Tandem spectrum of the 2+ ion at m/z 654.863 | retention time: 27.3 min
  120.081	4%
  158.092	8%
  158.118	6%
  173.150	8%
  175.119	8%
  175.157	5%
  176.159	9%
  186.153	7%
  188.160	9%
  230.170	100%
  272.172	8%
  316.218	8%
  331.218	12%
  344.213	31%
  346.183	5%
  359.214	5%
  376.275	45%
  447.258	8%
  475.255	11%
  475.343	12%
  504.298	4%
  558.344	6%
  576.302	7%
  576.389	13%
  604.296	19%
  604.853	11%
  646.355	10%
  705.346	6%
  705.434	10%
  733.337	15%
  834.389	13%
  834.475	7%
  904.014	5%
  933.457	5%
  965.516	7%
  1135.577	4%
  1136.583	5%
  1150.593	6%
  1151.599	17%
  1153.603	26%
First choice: (tmt)-NMEQ(deam)TVK(tmt) 99%
Mods: a TMT 6/10/11-plex tag on the N-terminus, deamidation on Q4 and a TMT 6/10/11-plex tag on K7
Molecular formula: C50[13C]8H99N11[15N]2O18S
Explained intensity: 65%
Bond coverage: 6 of 6
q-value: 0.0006
Measured neutral mass: 1307.711 Da
Order not shown by the fragments: none
Peak assignments: whole tag at 230.170 | y1 at 376.275 | b1 at 344.213 | b3 at 604.296 | b4 at 733.337 | b5 at 834.389 | y3 at 576.389 | y2 at 475.343 | b2 at 475.255 | parent-NH3++ at 646.355 | y4 at 705.434 | a1 at 316.218 | a2 at 447.258 | a3 at 576.302 | y6 at 965.516 | y5 at 834.475 | a4 at 705.346 | b6 at 933.457

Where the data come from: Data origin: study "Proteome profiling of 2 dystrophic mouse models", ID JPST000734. Organism: Mus musculus. The sample: strain: C57BL/6 background; material: tibialis anterior muscle; health: mixed: healthy and Duchenne muscular dystrophy models; multiplexed genotypes: wild type, mdx, mdx52 (3 mice each); fraction: IEF fraction 51. Proteins were proteolysed with trypsin. Spectra were recorded on Q Exactive using HCD fragmentation.